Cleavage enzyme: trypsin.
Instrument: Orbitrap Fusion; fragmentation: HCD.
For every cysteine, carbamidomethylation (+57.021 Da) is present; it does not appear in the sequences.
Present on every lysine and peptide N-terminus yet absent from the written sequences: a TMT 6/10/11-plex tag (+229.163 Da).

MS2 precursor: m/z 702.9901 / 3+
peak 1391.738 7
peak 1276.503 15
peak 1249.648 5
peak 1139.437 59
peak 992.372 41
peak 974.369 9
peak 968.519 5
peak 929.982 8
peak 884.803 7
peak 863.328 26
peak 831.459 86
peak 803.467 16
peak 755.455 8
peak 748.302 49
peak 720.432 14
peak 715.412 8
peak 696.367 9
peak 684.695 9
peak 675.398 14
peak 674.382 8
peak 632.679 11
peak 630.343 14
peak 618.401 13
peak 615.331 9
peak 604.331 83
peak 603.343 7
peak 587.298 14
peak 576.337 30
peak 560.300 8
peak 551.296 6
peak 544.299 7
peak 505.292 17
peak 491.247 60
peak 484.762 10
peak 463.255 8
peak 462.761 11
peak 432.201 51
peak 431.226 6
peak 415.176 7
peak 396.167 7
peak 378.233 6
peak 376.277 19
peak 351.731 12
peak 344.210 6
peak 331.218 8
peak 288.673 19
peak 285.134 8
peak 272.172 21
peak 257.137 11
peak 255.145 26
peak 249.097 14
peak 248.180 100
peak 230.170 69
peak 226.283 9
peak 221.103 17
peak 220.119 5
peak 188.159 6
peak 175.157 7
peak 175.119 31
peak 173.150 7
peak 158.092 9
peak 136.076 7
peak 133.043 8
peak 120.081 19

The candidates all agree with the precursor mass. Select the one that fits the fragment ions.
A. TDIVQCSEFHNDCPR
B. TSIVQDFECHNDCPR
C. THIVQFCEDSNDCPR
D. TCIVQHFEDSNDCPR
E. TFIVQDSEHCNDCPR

Candidate D, TCIVQHFEDSNDCPR. Count the b and y ions that match: 4 for A, 4 for B, 7 for C, 14 for D and 4 for E.

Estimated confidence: almost certain
Identified fragments: 175.119 y1+ | 272.172 y2+ | 432.201 y3+ | 748.302 y6+ | 863.328 y7+ | 992.372 y8+ | 1139.437 y9+ | 1276.503 y10+ | 331.218 b1+ | 491.247 b2+ | 604.331 b3+ | 831.459 b5+ | 968.519 b6+ | 484.762 b6++ | 158.092 y1-NH3+ | 255.145 y2-NH3+ | 415.176 y3-NH3+ | 974.369 y8-H2O+ | 463.255 a2+ | 576.337 a3+ | 803.467 a5+ | 257.137 int. HF-CO | 285.134 int. HF | 120.081 imm F | 133.043 imm C(cam) | 230.170 whole tag